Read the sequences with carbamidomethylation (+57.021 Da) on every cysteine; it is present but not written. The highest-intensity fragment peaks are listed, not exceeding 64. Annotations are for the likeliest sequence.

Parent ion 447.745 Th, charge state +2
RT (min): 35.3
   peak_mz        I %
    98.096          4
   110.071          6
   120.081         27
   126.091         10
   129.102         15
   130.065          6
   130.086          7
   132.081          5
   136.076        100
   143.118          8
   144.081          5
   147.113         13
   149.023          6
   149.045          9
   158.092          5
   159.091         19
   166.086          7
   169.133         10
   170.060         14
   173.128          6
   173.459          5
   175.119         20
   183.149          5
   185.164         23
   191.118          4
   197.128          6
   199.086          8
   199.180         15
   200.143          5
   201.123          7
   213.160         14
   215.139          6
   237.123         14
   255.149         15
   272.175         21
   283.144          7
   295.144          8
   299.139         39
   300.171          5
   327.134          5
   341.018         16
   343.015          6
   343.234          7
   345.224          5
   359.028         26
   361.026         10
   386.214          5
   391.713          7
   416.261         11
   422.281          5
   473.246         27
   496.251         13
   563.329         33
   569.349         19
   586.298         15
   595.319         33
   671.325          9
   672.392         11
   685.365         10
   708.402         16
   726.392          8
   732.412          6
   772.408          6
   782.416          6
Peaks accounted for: 136.076 Y immonium, 158.092 y1-NH3, 159.091 W immonium, 175.119 y1, 272.175 a2, 300.171 b2, 496.251 y4, 595.319 y5, 708.402 y6
Likeliest peptide: WLVSYAR
ID confidence: likely, 70%

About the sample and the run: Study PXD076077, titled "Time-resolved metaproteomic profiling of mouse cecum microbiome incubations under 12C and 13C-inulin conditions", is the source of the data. Proteolysis: trypsin. Recorded with HCD fragmentation (instrument: Orbitrap Fusion).